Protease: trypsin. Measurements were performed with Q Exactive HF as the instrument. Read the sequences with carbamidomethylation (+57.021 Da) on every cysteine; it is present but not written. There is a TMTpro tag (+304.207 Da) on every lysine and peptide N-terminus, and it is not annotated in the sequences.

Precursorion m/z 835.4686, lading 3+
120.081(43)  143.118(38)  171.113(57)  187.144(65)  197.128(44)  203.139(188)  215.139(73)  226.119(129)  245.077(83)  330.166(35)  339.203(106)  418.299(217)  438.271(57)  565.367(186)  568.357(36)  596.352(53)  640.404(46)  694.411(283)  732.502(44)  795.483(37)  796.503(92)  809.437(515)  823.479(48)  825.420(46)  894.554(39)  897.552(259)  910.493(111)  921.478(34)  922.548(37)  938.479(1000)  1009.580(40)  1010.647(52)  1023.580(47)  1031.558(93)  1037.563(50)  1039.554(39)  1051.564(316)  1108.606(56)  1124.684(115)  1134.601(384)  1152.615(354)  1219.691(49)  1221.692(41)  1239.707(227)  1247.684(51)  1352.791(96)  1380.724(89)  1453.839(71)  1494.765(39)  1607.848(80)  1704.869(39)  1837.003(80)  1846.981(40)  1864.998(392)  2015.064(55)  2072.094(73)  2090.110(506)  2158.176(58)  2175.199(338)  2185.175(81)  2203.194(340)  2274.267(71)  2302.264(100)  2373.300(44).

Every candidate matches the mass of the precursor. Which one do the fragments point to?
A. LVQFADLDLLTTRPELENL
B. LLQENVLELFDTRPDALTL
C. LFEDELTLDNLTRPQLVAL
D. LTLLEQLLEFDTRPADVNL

Best fit: C

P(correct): 99%
Interpreted peaks: 203.139 = y2, 640.404 = y6, 796.503 = y7, 897.552 = y8, 1124.684 = y10, 1239.707 = y11, 1352.791 = y12, 1453.839 = y13, 418.299 = b1, 565.367 = b2, 694.411 = b3, 809.437 = b4, 938.479 = b5, 1051.564 = b6, 1152.615 = b7, 1380.724 = b9, 1494.765 = b10, 1607.848 = b11, 1864.998 = b13, 2090.110 = b15, 2203.194 = b16, 2302.264 = b17, 2373.300 = b18, 1221.692 = y11-H2O, 1134.601 = b7-H2O, 1247.684 = b8-H2O, 1846.981 = b13-H2O, 2072.094 = b15-H2O, 2185.175 = b16-H2O, 1837.003 = a13, 2175.199 = a16, 2274.267 = a17, 143.118 = int(VA-CO), 171.113 = int(VA), 187.144 = int(LT-CO), 197.128 = int(LT-H2O), 215.139 = int(LT), 226.119 = int(PQ), 245.077 = int(ED), 330.166 = int(TLD), 339.203 = int(PQL), 438.271 = int(PQLV), 120.081 = imm. F